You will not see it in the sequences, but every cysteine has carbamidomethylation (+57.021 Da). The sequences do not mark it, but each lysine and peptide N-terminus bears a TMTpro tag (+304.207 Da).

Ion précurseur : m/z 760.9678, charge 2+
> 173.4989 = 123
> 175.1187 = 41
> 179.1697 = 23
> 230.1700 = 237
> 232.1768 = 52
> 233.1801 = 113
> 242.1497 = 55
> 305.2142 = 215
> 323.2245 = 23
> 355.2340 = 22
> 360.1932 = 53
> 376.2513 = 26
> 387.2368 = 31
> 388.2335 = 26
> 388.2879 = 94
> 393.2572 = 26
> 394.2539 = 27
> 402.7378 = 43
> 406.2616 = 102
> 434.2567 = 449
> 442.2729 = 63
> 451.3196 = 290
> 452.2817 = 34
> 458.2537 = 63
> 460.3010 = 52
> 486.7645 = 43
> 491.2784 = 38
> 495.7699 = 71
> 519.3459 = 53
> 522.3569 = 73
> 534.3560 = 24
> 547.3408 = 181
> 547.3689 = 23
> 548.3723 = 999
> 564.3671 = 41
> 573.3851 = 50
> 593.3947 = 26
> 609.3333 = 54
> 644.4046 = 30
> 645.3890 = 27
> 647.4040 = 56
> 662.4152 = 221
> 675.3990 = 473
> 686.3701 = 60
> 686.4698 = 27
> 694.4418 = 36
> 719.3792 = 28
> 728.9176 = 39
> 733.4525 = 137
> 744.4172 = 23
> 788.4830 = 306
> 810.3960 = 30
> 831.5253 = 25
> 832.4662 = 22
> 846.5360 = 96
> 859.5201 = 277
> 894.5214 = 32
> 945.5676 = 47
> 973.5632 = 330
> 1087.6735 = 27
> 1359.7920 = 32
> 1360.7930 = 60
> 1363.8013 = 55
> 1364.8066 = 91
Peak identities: y1 +K at 451.3196; y2 +P at 548.3723; y3 +N at 662.4152; y4 +A at 733.4525; y5 +L at 846.5360; b2 +IE at 547.3408; b3 +Q at 675.3990; b4 +L at 788.4830; b5 +A at 859.5201; b6 +N at 973.5632; y3-H2O at 644.4046; y3-NH3 at 645.3890; a2 at 519.3459; a3 at 647.4040; a5 at 831.5253; a6 at 945.5676; internal QL at 242.1497; cleaved tag at 305.2142
First choice: IEQLANPK, likely; alternatively EIQLANPK, long shot
The order of two neighbouring residues is in doubt.

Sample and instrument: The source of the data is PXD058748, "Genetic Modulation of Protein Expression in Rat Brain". Biological source: Rattus norvegicus. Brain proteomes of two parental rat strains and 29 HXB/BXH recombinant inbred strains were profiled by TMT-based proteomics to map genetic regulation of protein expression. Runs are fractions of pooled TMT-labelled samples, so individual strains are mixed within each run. Proteins were subjected to digestion with trypsin. Fragmentation: HCD; instrument: Orbitrap Fusion.